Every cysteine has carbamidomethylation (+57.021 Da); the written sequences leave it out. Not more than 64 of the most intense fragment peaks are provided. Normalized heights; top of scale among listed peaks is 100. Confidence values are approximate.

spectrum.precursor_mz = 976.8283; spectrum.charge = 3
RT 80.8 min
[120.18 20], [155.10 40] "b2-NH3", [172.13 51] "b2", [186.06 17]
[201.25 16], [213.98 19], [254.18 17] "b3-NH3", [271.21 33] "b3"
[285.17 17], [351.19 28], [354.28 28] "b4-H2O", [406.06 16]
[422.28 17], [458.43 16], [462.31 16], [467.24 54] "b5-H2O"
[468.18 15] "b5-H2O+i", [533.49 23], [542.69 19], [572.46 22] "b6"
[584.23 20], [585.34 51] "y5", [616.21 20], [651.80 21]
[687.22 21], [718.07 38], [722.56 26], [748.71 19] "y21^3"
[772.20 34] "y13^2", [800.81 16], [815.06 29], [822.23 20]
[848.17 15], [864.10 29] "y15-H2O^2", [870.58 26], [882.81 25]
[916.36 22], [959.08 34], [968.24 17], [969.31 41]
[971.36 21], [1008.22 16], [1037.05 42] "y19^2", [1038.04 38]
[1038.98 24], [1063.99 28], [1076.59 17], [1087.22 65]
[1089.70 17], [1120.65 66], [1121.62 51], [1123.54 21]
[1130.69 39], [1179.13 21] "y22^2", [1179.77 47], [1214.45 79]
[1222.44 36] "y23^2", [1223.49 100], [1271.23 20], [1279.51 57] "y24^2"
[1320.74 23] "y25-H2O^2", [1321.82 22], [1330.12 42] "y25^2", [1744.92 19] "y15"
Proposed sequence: GNVTLSNAVGTGISDDKAVYSYMPEIVK
Assignment confidence: 90%
Modified residues: none
Molecular formula: C128H206N32O44S
Monoisotopic mass: 2927.4586 Da
Explained intensity: 33%
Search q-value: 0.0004
Source protein: Circularly permuted type 2 ATP-grasp protein (BK022_10335, A0A1S1P613)
Organism: Methylorubrum extorquens
Neutral mass: 2927.463 Da
Order not fixed by the main ion series: G1-N2, A8-V9, G10-I13, S14-D15, D16-M23, P24-K28

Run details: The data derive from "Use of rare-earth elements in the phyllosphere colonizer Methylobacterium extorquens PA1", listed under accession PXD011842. Sample: Methylorubrum extorquens PA1. Sample conditions: strain: PA1; material: bacterial cells. The protein sample was treated with trypsin for digestion. Instrument: Orbitrap Fusion (fragmentation by HCD). Fragment masses are of low resolution, good to about 0.5 m/z.